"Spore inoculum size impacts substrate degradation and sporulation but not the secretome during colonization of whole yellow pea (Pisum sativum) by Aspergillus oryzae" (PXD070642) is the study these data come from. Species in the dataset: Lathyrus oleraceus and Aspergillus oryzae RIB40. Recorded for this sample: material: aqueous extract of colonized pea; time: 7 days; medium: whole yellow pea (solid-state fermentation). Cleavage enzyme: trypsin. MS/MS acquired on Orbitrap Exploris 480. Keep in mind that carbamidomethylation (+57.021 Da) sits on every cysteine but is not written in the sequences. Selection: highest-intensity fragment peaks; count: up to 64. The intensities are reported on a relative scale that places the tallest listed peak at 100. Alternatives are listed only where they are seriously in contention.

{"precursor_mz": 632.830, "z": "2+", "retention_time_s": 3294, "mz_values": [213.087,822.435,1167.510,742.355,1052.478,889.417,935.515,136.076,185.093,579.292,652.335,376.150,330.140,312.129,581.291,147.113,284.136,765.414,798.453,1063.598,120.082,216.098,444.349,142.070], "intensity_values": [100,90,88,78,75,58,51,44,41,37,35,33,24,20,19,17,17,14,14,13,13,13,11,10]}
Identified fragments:
m/z 147.113: y1 +K
m/z 581.291: y5
m/z 652.335: y6 +A
m/z 765.414: y7 +L
m/z 822.435: y8 +G
m/z 935.515: y9 +L
m/z 330.140: b5
m/z 312.129: b5-H2O
m/z 216.098: internal SGA
m/z 120.082: imm F
Candidate sequences:
1) GGSGALGLAFSEAK: 99%
Elemental formula: C55H89N15O19
Calculated monoisotopic mass: 1263.6459 Da
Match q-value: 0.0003
From protein: DNA, SC009 (AO090009000471, Q2UU40)
Residues: 108-121
Neutral mass: 1263.645 Da